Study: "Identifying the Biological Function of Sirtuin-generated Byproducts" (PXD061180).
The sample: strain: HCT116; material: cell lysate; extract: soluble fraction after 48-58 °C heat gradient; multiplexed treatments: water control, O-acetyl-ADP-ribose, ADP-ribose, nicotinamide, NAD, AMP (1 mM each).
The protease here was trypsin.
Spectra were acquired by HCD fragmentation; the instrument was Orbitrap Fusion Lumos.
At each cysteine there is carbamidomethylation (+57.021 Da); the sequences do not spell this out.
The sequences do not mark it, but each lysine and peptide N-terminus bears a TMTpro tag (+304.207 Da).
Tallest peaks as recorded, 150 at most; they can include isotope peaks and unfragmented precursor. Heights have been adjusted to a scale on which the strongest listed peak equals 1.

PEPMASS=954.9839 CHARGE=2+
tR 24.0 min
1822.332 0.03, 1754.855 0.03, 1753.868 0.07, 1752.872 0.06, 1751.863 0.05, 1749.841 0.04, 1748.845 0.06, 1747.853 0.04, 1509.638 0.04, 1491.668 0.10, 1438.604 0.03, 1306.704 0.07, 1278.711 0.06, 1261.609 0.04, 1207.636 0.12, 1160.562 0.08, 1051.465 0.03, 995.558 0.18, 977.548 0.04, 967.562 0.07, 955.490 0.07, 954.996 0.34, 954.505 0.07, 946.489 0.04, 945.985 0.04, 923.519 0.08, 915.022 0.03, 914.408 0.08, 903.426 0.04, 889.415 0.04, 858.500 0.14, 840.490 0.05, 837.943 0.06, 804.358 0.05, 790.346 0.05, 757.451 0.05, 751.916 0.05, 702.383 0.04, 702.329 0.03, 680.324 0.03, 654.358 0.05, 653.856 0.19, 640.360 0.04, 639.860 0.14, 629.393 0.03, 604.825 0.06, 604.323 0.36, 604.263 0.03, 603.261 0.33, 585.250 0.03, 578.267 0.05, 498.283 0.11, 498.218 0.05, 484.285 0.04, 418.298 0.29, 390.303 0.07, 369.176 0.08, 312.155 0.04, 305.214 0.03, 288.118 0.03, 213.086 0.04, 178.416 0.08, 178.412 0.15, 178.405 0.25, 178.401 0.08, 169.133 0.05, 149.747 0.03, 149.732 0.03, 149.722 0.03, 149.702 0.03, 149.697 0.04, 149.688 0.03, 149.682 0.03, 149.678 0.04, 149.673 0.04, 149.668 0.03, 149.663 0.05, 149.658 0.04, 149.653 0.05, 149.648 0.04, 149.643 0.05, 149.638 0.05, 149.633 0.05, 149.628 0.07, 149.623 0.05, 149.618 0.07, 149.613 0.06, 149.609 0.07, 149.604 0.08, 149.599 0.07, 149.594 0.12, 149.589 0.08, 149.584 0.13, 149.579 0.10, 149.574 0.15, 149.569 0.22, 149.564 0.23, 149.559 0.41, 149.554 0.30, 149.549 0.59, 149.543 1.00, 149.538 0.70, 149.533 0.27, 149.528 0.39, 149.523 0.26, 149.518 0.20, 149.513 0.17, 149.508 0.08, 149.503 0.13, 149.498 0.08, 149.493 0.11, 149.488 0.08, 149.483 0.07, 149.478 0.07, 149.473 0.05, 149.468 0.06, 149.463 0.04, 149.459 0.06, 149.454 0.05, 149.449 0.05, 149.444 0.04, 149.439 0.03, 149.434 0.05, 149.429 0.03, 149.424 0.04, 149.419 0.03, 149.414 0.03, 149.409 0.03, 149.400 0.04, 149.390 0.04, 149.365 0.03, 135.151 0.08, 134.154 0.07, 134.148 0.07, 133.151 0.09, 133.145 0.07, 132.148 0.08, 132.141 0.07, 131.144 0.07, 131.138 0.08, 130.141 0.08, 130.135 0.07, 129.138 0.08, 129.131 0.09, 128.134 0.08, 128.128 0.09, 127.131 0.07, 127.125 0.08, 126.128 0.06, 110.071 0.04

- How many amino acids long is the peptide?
  Number of residues: 15.

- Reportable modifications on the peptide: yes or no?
  No, none to report.

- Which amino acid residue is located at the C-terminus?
  S, serine.

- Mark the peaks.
  - imm H, 110.071
- reporter, 126.128
- reporter, 127.125
- reporter, 127.131
- reporter, 128.128
- reporter, 128.134
- reporter, 129.131
- reporter, 129.138
- reporter, 130.135
- reporter, 130.141
- reporter, 131.138
- reporter, 131.144
- reporter, 132.141
- reporter, 132.148
- reporter, 133.145
- reporter, 133.151
- reporter, 134.148
- reporter, 134.154
- reporter, 135.151
- tag ion, 305.214
- a1, 390.303
- b1, 418.298
- y6-H2O, 585.250
- y6, 603.261
- y6 M+1, 604.263
- b8++, 604.323
- b8++ M+1, 604.825
- b3, 629.393
- b9++, 653.856
- b9++ M+1, 654.358
- y7, 702.329
- b10++, 702.383
- b11++, 751.916
- b4, 757.451
- b13++, 837.943
- b5-H2O, 840.490
- b5, 858.500
- y9, 914.408
- prec-H2O++, 945.985
- prec-H2O++ M+1, 946.489
- a6, 967.562
- b6-H2O, 977.548
- b6, 995.558
- y10, 1051.465
- b8, 1207.636
- a9, 1278.711
- b9, 1306.704
- y14, 1491.668

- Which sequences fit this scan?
  LPNQTHPDVPVGDES [firm]

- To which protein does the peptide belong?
  Serine--tRNA ligase, mitochondrial (SARS2, Q9NP81), residues 170 to 184.